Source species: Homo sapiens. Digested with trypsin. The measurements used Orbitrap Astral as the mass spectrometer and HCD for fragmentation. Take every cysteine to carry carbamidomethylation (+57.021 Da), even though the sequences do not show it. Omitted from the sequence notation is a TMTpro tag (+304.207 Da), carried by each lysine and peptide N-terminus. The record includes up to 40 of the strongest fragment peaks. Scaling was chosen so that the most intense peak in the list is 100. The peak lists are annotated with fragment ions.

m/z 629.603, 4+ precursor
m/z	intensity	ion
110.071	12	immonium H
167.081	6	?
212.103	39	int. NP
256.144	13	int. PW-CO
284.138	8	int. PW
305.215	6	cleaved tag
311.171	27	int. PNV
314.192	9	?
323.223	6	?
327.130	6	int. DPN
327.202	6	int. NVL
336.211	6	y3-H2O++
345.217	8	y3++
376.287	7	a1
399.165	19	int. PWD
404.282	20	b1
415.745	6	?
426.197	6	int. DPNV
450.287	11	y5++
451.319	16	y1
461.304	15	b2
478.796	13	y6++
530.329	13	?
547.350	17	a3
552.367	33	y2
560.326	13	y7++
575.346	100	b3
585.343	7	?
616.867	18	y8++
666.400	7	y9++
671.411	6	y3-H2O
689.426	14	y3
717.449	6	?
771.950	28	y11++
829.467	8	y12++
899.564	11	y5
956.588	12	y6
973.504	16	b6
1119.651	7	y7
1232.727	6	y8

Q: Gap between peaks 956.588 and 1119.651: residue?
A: The gap amounts to 163.063; the matching residue is tyrosine (Y) at residue mass 163.063.

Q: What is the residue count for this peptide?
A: Peptide length = 17 residues.

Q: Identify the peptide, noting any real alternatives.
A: VGNPWDPNVLYGPLHTK (0.99)

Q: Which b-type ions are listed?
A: b1, b2, b3 and b6.

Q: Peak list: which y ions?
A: y1, y2, y3, y5, y6, y7, y8, y9, y11 and y12.